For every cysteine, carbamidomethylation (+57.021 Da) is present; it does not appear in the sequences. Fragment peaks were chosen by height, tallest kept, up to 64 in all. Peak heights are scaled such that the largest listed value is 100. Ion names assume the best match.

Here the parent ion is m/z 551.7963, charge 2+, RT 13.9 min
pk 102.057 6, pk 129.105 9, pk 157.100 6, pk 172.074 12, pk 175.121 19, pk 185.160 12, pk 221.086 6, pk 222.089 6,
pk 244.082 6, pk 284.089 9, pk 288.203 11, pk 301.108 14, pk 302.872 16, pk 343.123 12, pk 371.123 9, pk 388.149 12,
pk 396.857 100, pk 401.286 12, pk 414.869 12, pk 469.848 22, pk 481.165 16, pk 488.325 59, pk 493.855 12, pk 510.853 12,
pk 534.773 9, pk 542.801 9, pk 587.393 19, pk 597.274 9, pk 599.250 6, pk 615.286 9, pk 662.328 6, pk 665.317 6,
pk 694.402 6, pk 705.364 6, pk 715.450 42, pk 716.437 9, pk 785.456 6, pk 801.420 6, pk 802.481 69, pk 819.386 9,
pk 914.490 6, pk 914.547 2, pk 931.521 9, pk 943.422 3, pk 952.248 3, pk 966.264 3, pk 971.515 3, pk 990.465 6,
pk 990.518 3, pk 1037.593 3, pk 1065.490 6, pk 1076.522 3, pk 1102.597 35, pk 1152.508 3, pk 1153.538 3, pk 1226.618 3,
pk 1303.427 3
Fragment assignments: y1 +R (175.121) | y2 +I (288.203) | y3 +L (401.286) | y4 +S (488.325) | y5 +V (587.393) | y6 +Q (715.450) | y7 +S (802.481) | y8 +E (931.521) | b2 +GN (172.074) | b4 +ES (388.149) | b6 +QV (615.286) | y7-17 (785.456) | y8-17 (914.490) | b3-17 (284.089) | b4-17 (371.123) | b6-18 (597.274) | precursor-18^2+ (542.801) | precursor (1102.597) | imm(E) (102.057)
Match: GNESQVSLIR
Probability: 99%
Could also be: nothing close
Theoretical neutral mass: 1101.5778 Da
Precursor error: +0.2 ppm
Matched intensity: 49%
Backbone bonds with an ion: 8 of 9
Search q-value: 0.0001
Observed mass: 1101.578 Da
Order taken from the database: G1-N2

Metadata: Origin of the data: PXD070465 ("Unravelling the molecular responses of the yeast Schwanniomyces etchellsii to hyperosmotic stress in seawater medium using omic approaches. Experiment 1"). Sample details: organism: Schwanniomyces etchellsii; strain: CECT 11406; material: yeast cells. Proteolytic enzyme: trypsin. Instrument of acquisition: TripleTOF 6600+.